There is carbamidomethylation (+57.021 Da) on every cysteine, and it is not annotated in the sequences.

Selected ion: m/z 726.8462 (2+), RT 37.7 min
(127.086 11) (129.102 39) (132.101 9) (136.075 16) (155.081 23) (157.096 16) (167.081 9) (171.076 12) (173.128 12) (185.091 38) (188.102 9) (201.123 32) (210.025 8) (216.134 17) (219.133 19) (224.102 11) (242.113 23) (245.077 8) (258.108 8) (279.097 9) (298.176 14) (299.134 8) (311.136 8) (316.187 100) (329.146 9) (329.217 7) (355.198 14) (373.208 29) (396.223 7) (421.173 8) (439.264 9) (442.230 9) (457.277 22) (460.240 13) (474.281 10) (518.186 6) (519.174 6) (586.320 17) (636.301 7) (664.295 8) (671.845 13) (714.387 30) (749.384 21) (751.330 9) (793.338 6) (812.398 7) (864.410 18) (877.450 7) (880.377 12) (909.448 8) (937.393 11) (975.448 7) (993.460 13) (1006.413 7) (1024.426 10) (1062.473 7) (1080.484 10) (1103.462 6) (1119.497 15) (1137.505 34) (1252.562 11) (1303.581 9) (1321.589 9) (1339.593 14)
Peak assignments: 127.086 (int GP-28), 132.101 (y1), 136.075 (imm. Y), 155.081 (int GP), 157.096 (int PS-28), 167.081 (int PS-18), 173.128 (a2), 185.091 (int PS), 201.123 (b2), 216.134 (int SK), 219.133 (y2), 224.102 (int SGP-18), 242.113 (int SGP), 245.077 (int DE), 258.108 (int QE), 279.097 (int YD), 298.176 (y3-18), 316.187 (y3), 329.146 (int SGPS), 329.217 (b3), 355.198 (y4-18), 373.208 (y4), 421.173 (int QEY), 439.264 (b4-18), 442.230 (y5-18), 457.277 (b4), 460.240 (y5), 586.320 (b5), 749.384 (b6), 864.410 (b7), 975.448 (b8-18), 993.460 (b8), 1062.473 (b9-18), 1080.484 (b9), 1119.497 (b10-18), 1137.505 (b10), 1252.562 (y11), 1303.581 (b12-18), 1321.589 (b12), 1339.593 (y12)
First choice: ISKQEYDESGPSI [99%]
PTMs: none
Elemental formula: C62H97N15O25
Theoretical neutral mass: 1451.6780 Da
Explained intensity: 73%
Backbone bonds with an ion: 12 of 12
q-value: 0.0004
Neutral mass: 1451.678 Da
Peptide ends: one end was not made by the enzyme
Order taken from the database: none

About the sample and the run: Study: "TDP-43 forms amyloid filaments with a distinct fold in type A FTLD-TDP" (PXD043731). Source organism: Homo sapiens. The proteins were cleaved with chymotrypsin. Fragmentation by HCD; spectra measured on Orbitrap Eclipse.